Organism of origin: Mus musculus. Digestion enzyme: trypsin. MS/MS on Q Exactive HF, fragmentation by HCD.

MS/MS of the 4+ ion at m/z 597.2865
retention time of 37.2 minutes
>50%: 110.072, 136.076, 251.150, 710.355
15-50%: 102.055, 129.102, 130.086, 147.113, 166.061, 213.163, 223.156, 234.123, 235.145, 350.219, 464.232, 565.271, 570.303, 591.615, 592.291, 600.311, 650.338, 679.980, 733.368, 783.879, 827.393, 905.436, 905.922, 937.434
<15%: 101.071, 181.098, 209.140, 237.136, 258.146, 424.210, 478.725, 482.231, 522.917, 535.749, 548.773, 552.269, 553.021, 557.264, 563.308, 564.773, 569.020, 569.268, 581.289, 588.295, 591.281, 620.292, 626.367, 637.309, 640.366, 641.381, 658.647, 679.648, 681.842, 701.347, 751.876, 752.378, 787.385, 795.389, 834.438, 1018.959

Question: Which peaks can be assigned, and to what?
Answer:
ion	m/z
y1+ +K	147.113
y4+ +STE	464.232
y5+ +V	563.308
y6+ +S	650.338
y7+ +H	787.385
y11++	600.311
y12++ +Y	681.842
y13++ +G	710.355
y14++ +M(ox)	783.879
y14+++	522.917
y15++ +S	827.393
y17++ +GY	937.434
y18++ +Y	1018.959
y18+++	679.648
y20++++ +HV	569.020
b2+ +IH	251.150
b3+ +V	350.219
b5+ +YG	570.303
b6+ +Y	733.368
y1-H2O+	129.102
y1-NH3+	130.086
y2-H2O+	258.146
y13-H2O++	701.347
y14-CH4SO++	751.876
y15-CH4SO++	795.389
y17-CH4SO++	905.436
a2+	223.156
p-CH4SO++++	581.289
HV-CO internal	209.140
HV internal	237.136
imm(Q)	101.071
imm(E)	102.055
imm(H)	110.072
imm(Y)	136.076
y20++++ isotope	569.268
y18+++ isotope	679.980
y14-CH4SO++ isotope	752.378

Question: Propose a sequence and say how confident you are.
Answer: IHVYGYSM(ox)GYGRAQHSVSTEK
Posterior probability: 0.99